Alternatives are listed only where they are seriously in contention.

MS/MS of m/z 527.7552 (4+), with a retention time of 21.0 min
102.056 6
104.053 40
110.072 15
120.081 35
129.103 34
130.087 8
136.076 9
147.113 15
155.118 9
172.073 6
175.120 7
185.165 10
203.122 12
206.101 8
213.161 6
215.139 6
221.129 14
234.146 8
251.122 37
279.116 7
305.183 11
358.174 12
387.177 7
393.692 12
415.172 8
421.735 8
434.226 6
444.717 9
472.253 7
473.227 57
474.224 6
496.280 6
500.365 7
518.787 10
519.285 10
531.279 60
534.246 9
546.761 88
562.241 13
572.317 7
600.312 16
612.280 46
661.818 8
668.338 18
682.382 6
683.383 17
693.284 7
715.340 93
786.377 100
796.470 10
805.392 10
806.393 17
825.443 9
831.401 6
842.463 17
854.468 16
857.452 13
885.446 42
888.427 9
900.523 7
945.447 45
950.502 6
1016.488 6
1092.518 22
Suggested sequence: VRSEGADAVMFGGYHPEASK (prob. 0.99)
Modifications: none; Elemental formula: C91H138N26O30S; Share of listed intensity explained: 77%; Cleavages seen: 15 of 19; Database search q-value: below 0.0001; Organism: Nitratidesulfovibrio vulgaris
Interpreted peaks:
b8	786.377
b7	715.340
y10²⁺	546.761
y5	531.279
y9²⁺	473.227
y11²⁺	612.280
y9	945.447
b9	885.446
immonium M	104.053
internal-MF-CO	251.122
immonium F	120.081
y1-H2O	129.103
y10	1092.518
y6	668.338
b6	600.312
y1	147.113
immonium H	110.072
a9	857.452
b8²⁺	393.692
b7²⁺	358.174
y3	305.183
y8	888.427
y8²⁺	444.717
immonium Y	136.076
y12²⁺	661.818
y1-NH3	130.087
internal-GGYH	415.172
y2	234.146
b4	472.253
internal-MF	279.116
a6	572.317
y7	831.401
immonium E	102.056
y4	434.226
b10	1016.488

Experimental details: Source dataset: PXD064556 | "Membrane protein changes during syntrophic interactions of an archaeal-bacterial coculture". Species listed for the study: Nitratidesulfovibrio vulgaris str. Hildenborough and Methanococcus maripaludis S2. Experimental condition: material: whole cells; medium: CCMA medium, anaerobic, 37 °C; time: stationary phase. enzyme=trypsin. Instrument: Orbitrap Exploris 480 (fragmentation by HCD).